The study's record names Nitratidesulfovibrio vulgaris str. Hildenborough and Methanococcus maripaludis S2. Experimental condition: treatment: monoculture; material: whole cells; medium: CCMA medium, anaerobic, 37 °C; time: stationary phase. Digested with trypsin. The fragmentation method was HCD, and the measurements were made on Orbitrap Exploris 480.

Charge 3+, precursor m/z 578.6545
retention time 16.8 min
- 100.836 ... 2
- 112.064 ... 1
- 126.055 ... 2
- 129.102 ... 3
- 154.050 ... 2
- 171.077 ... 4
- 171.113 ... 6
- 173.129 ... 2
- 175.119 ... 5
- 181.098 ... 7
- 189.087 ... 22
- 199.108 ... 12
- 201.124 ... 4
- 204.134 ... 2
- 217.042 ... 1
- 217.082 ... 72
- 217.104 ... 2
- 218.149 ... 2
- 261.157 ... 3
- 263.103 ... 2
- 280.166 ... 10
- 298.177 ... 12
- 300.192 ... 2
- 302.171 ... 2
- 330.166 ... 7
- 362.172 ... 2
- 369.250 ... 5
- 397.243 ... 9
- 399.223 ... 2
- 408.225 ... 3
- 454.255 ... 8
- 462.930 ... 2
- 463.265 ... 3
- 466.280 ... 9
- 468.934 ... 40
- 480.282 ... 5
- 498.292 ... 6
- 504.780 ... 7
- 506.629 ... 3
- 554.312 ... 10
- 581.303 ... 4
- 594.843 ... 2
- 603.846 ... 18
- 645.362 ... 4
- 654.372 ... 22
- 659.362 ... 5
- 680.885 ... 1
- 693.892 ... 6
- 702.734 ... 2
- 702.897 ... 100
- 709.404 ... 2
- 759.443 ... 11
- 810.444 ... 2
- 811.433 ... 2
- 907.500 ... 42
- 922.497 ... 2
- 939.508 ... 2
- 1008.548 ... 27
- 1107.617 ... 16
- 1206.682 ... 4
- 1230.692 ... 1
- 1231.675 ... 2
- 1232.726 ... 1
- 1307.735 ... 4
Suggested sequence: SEIPTVVTPTKDYKR
Assignment confidence: 0.99
Modifications: none
Annotation: y12^2 = 702.897, b2 = 217.082, y7 = 907.500, y12^3 = 468.934, y8 = 1008.548, a2 = 189.087, y11^2 = 654.372, y10^2 = 603.846, y9 = 1107.617, PTV internal = 298.177, PT internal = 199.108, y13^2 = 759.443, y9^2 = 554.312, PTV-18 internal = 280.166, PTVV internal = 397.243, y3 = 466.280, y7^2 = 454.255, PT-18 internal = 181.098, b3 = 330.166, y8^2 = 504.780, y12-18^2 = 693.892, PT-28 internal = 171.113, PTVVT internal = 498.292, y1 = 175.119, y10 = 1206.682, TV internal = 201.124, y4 = 581.303, y11-18^2 = 645.362, y11 = 1307.735, y13^3 = 506.629, TV-28 internal = 173.129, y6 = 810.444, a3 = 302.171, y10-18^2 = 594.843, y5 = 709.404, TVV internal = 300.192, VTPT internal = 399.223